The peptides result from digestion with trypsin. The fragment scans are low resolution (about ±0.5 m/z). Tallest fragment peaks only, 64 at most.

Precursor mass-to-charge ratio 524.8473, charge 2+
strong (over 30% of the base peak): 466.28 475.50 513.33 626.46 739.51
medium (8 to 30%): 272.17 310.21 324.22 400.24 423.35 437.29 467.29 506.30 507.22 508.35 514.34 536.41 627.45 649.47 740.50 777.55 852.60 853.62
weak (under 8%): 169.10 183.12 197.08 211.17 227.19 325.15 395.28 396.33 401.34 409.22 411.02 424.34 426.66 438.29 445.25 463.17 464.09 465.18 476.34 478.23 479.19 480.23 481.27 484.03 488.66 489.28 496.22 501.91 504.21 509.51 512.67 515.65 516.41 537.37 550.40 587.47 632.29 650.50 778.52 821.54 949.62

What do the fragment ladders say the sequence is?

The 2+ precursor ion, m/z 524.8473, has neutral mass 1047.680 Da.

y ions in order from the C-terminus, measured from water plus a proton (19.018):
y2 272.17: +253.15 = maybe P + R; order not shown
y3 400.24: +128.07 = K/Q
y4 513.33: +113.09 = L/I
y5 626.46: +113.13 = L/I
y6 739.51: +113.05 = L/I
y7 852.60: +113.09 = L/I
y8 949.62: +97.02 = P
Taking the last y ion from MH+ leaves 99.07 = V

From a start of one proton (1.007), the b ions read from the N-terminal end:
b2 197.08: +196.07 = maybe P + V; order not shown
b3 310.21: +113.13 = L/I
b4 423.35: +113.14 = L/I
b5 536.41: +113.06 = L/I
b6 649.47: +113.06 = L/I
b7 777.55: +128.08 = K/Q
Whole peptide (MH+, less water) minus the last b ion: 253.13 = maybe P + R; order not shown

The steps fix VPLLLL(K/Q)<253.15>, where a mass stands for residues that they leave open. L is written for L/I.

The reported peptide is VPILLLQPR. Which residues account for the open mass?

PR accounts for the 253.15 gap (calc. 253.154).
Calculated mass 1047.680 Da; observed 1047.680 Da.

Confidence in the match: 99%
Labelled peaks: 169.10 = a2 | 197.08 = b2 | 272.17 = y2 | 310.21 = b3 | 395.28 = a4 | 400.24 = y3 | 401.34 = y3 M+1 | 423.35 = b4 | 424.34 = b4 M+1 | 475.50 = y8²⁺ | 496.22 = y4-NH3 | 513.33 = y4 | 514.34 = y4 M+1 | 536.41 = b5 | 537.37 = b5 M+1 | 626.46 = y5 | 627.45 = y5 M+1 | 649.47 = b6 | 650.50 = b6 M+1 | 739.51 = y6 | 740.50 = y6 M+1 | 777.55 = b7 | 778.52 = b7 M+1 | 852.60 = y7 | 853.62 = y7 M+1 | 949.62 = y8